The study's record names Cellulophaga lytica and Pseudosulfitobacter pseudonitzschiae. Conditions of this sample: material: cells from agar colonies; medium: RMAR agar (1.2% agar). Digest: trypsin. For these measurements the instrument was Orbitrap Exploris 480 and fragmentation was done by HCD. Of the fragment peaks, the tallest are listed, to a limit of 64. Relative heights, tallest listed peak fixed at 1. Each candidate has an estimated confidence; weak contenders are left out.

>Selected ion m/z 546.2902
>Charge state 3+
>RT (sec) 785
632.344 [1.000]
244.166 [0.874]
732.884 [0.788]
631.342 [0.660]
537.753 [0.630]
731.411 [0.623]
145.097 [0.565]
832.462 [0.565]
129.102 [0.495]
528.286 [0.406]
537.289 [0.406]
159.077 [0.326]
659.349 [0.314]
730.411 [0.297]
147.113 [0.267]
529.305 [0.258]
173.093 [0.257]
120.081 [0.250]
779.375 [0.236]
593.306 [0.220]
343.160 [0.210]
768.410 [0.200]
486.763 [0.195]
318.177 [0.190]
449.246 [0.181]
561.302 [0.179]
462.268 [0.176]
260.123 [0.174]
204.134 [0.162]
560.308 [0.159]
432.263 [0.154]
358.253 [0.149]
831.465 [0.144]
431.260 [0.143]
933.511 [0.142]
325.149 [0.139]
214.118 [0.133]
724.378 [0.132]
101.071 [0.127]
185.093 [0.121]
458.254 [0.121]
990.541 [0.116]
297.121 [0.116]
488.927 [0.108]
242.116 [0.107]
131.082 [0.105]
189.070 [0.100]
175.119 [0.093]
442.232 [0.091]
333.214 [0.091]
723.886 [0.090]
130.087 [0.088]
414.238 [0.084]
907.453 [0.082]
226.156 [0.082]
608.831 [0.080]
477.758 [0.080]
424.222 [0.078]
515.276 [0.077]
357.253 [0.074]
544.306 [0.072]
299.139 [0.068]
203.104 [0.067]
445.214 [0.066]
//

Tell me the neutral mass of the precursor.
1635.849 Da, which is the difference m/z − 1.00728 multiplied by 3.

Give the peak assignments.
120.08: imm. F; 129.10: y1-H2O; 130.09: y1-NH3; 145.10: a2; 147.11: y1; 173.09: b2; 333.21: y3; 488.93: y12+++; 544.31: y9++; 608.83: y10++; 659.35: y11++; 723.89: y12-H2O++; 724.38: y12-NH3++; 732.88: y12++; 768.41: y13++

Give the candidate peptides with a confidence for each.
TAFTEDRAHFKSVK
Match confidence: confident
Probable co-eluting peptide: TGTTVAEINGK/2 at m/z 545.79, with 159.08: b2; 204.13: y2; 260.12: b3; 318.18: y3; 431.26: y4; 560.31: y5; 631.34: y6; 730.41: y7; 831.47: y8